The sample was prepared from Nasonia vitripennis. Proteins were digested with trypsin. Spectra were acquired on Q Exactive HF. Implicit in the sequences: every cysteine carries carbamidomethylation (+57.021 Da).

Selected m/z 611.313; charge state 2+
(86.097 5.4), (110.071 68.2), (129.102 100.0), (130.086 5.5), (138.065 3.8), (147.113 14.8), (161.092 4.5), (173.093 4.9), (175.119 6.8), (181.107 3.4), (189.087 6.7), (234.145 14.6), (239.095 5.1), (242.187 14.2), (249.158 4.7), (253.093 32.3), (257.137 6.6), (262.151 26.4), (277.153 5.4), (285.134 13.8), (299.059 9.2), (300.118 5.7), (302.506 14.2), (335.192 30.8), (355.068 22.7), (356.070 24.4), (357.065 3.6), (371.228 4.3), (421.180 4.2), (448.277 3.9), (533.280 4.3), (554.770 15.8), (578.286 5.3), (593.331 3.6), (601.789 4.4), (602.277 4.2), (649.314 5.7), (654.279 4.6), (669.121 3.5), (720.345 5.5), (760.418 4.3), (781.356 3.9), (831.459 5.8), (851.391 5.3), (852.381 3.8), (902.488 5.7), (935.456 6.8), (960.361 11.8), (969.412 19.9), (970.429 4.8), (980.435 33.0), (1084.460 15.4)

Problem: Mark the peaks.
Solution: 147.11 (y1); 649.31 (y6); 720.35 (y7); 851.39 (y8); 980.44 (y9); 554.77 (y10 2+); 242.19 (b2); 371.23 (b3); 129.10 (y1-H2O); 130.09 (y1-NH3); 86.10 (L/I immonium)

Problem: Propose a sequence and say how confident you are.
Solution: LKEMAANSTEK [99%]

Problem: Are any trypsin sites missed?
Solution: 1, C-terminal to K2.

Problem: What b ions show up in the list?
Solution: b2 and b3.

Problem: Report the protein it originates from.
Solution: Dynactin subunit 1 (A0A7M7QIN3), residues 922 to 932 (other genes whose proteins hold it: 7).

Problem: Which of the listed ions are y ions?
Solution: y1, y6, y7, y8, y9 and y10.